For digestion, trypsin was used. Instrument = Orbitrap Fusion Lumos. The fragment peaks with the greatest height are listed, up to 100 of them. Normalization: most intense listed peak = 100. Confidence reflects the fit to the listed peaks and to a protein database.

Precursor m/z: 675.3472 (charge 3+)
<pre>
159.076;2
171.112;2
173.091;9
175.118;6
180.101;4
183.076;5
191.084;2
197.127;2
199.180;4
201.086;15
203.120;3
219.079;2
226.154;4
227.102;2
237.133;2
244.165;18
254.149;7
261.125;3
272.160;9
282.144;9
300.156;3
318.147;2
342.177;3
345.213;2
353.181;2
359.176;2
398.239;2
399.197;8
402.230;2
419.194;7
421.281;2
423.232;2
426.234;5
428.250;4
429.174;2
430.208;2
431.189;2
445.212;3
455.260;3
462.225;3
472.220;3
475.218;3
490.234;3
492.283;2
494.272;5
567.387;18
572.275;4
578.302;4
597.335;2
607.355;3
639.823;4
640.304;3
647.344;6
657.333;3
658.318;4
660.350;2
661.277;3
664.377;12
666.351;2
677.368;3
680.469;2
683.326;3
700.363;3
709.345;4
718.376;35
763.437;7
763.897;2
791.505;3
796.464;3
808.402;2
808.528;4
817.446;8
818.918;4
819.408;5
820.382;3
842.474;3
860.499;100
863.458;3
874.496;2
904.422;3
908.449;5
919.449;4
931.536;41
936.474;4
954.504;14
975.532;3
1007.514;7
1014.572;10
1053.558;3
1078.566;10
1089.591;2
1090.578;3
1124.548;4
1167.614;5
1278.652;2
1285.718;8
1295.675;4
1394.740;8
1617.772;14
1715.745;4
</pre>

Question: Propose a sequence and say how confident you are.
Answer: EAVAQMVQNVHVPEFTPK (confidence 99%)

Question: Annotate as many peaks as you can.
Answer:
y6: 718.376
y2: 244.165
b2: 201.086
y8: 954.504
a3: 272.160
a2: 173.091
b3-H2O: 282.144
y7: 817.446
y12: 1394.740
b2-H2O: 183.076
y10: 1167.614
PEFTP internal: 572.275
y14-NH3²⁺: 818.918
y11-NH3²⁺: 639.823
y11: 1295.675
y2-H2O: 226.154
b3: 300.156
y6-H2O: 700.363
PEFT internal: 475.218
y9: 1053.558
VQN internal: 342.177
b4-H2O: 353.181
y11-NH3: 1278.652
y3: 345.213
y4: 492.283
QMV internal: 359.176
Likely also present: TGLM(+15.99)APVGLATFR (2+, m/z 675.37): b2 159.076, y1 175.118, b4 419.194, y3 423.232, b5 490.234, y4 494.272, y5 607.355, y6 664.377, y8 860.499, y9 931.536, y10 1078.566